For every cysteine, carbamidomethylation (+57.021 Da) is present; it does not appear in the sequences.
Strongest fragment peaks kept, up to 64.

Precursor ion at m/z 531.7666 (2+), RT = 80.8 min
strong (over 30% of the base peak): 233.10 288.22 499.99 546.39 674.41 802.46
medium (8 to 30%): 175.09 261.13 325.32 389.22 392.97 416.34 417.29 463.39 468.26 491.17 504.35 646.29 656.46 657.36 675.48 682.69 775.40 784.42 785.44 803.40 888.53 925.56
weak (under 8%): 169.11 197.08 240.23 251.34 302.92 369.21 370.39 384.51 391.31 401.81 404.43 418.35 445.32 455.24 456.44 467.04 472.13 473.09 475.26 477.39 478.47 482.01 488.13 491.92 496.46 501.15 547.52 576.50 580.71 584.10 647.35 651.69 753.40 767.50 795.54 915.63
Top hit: M(ox)IQQEEIR (confidence 0.99)
Mods: oxidation on M1
Elemental formula: C43H75N13O16S
Monoisotopic mass: 1061.5175 Da
Matched intensity: 58%
Bonds covered: 7 of 7
Measured neutral mass: 1061.519 Da
Order taken from the database: none
Annotated peaks:
| m/z | ion |
|---|---|
| 175.09 | y1 +R |
| 288.22 | y2 +I |
| 417.29 | y3 +E |
| 546.39 | y4 +E |
| 674.41 | y5 +Q |
| 802.46 | y6 +Q |
| 401.81 | y6++ |
| 915.63 | y7 +I |
| 261.13 | b2 +M(ox)I |
| 389.22 | b3 +Q |
| 646.29 | b5 +QE |
| 775.40 | b6 +E |
| 888.53 | b7 +I |
| 656.46 | y5-H2O |
| 784.42 | y6-H2O |
| 392.97 | y6-H2O++ |
| 233.10 | a2 |
| 418.35 | y3 M+1 |
| 547.52 | y4 M+1 |
| 647.35 | b5 M+1 |
| 675.48 | y5 M+1 |
| 803.40 | y6 M+1 |

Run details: This sample is of Homo sapiens origin. The study asks which changes in the testicular extracellular matrix accompany idiopathic germ cell aplasia in infertile men. Decellularized ECM from testis tissue of 10 men with idiopathic non-obstructive azoospermia, split into positive sperm retrieval versus germ cell aplasia, was profiled by label-free proteomics in technical triplicate. Conditions of this sample: material: testis decellularized extracellular matrix; clinical group: idiopathic non-obstructive azoospermia; extract: urea/thiourea/CHAPS/Zwittergent solubilized ECM proteins, tryptic FASP digest. The digestion used trypsin. The spectra were recorded on LTQ Orbitrap. Fragments were measured at unit resolution, so match them within 0.5 m/z.